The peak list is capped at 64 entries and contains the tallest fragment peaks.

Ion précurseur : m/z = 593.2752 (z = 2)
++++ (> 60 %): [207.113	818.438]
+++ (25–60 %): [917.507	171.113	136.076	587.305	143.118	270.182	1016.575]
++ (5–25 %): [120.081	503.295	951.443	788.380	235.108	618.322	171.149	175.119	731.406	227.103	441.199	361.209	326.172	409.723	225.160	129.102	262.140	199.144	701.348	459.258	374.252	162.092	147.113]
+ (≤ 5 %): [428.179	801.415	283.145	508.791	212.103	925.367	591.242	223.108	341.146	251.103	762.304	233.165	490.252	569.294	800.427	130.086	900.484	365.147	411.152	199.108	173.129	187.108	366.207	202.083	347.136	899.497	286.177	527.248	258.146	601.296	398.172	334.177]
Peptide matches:
1) SFYSNPEVDK (0.99)
Formula: C53H76N12O19 | Mass error: +0.7 ppm | Matched intensity: 42% | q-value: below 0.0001 | Species: Fusobacterium nucleatum | Measured neutral mass: 1184.536 Da | Stretches of unproven order: S1-F2
Interpreted peaks: 120.081 (immonium F); 129.102 (y1-H2O); 130.086 (y1-NH3); 136.076 (immonium Y); 147.113 (y1); 207.113 (a2); 235.108 (b2); 262.140 (y2); 326.172 (internal PEV); 341.146 (internal NPE); 347.136 (internal YSN-H2O); 361.209 (y3); 365.147 (internal YSN); 398.172 (b3); 428.179 (internal SNPE); 441.199 (internal PEVD); 490.252 (y4); 569.294 (y5-H2O); 587.305 (y5); 701.348 (y6); 788.380 (y7); 951.443 (y8)
Likely interfering peptide: AVVVSLDEAKR [z=2] - 171.113 (b2); 175.119 (y1); 270.182 (b3); 374.252 (y3); 503.295 (y4); 618.322 (y5); 731.406 (y6); 818.438 (y7); 917.507 (y8); 1016.575 (y9)

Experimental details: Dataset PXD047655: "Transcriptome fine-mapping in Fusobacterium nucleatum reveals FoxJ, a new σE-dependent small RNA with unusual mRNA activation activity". Sample origin: Fusobacterium nucleatum subsp. nucleatum ATCC 23726. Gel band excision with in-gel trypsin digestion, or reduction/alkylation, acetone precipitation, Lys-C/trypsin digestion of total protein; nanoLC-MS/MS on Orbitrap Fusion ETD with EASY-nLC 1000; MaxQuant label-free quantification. Experimental condition: strain: ATCC 23726; material: cells; genome: NZ_CP028109.1. Enzymatic digestion was performed using trypsin. The instrument was Orbitrap Fusion, and the fragmentation method was HCD.